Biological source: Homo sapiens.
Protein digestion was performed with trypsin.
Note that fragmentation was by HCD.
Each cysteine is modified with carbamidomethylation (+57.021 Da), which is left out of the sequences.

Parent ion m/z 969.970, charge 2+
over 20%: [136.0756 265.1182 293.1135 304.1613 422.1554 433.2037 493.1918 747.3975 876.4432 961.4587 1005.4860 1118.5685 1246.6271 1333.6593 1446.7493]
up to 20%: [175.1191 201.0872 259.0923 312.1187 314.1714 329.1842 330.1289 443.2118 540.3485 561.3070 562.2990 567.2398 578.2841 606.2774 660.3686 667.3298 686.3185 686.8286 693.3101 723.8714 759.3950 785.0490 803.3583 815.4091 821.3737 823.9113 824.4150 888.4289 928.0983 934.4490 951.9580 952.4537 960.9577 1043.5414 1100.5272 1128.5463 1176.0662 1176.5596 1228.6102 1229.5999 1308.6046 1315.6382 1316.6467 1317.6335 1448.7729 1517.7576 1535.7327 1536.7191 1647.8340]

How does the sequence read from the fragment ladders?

The precursor m/z of 969.970 at charge 2+ translates to a neutral mass of 1937.925 Da.

y ladder from the C-terminus, baseline water + proton = 19.018:
y1 175.1191: +156.1013 = R
y2 304.1613: +129.0422 = E
y3 433.2037: +129.0424 = E
y5 660.3686: +227.1649 = perhaps K + V (order unknown)
y6 747.3975: +87.0289 = S
y7 876.4432: +129.0457 = E
y8 1005.4860: +129.0428 = E
y9 1118.5685: +113.0825 = L/I
y10 1246.6271: +128.0586 = Q
y11 1333.6593: +87.0322 = S
y12 1446.7493: +113.0900 = L/I
What remains between the final y ion and the whole peptide (MH+)? 492.18 = a gap that this step does not resolve

b-ion series, N-terminus onward, starting at 1.007 (a proton):
b2 293.1135: +292.1062 = perhaps E + Y (order unknown)
b3 422.1554: +129.0419 = E
b4 493.1918: +71.0364 = A
b5 606.2774: +113.0856 = L/I
b6 693.3101: +87.0327 = S
b7 821.3737: +128.0636 = Q
b8 934.4490: +113.0753 = L/I

These singly charged ions give only part of the sequence: <gap 292.1062>EALSQLEES<gap 227.1649>EER. L stands for leucine or isoleucine, which have the same mass.

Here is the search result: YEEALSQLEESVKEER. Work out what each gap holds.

292.1062 Da is YE, whose residues add up to 292.106.
227.1649 Da is VK, whose residues add up to 227.163.
Calculated mass 1937.922 Da; observed 1937.925 Da.

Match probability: 99%
Peak assignments:
ion	m/z
y1	175.1191
y2	304.1613
y3	433.2037
y5	660.3686
y6	747.3975
y7	876.4432
y8	1005.4860
y9	1118.5685
y10	1246.6271
y11	1333.6593
y11++	667.3298
y12	1446.7493
y12++	723.8714
y13++	759.3950
y14++	823.9113
y15++	888.4289
b2	293.1135
b3	422.1554
b4	493.1918
b5	606.2774
b6	693.3101
b7	821.3737
b8	934.4490
y10-H2O	1228.6102
y10-NH3	1229.5999
y11-H2O	1315.6382
y11-NH3	1316.6467
y14-NH3++	815.4091
b7-H2O	803.3583
a2	265.1182
a5	578.2841
parent-H2O++	960.9577
parent-NH3++	961.4587
internal-EA	201.0872
internal-EE	259.0923
internal-EEA-H2O	312.1187
internal-EAL	314.1714
internal-LSQ	329.1842
internal-EEA	330.1289
internal-EEAL	443.2118
Y immonium	136.0756
y14++ iso1	824.4150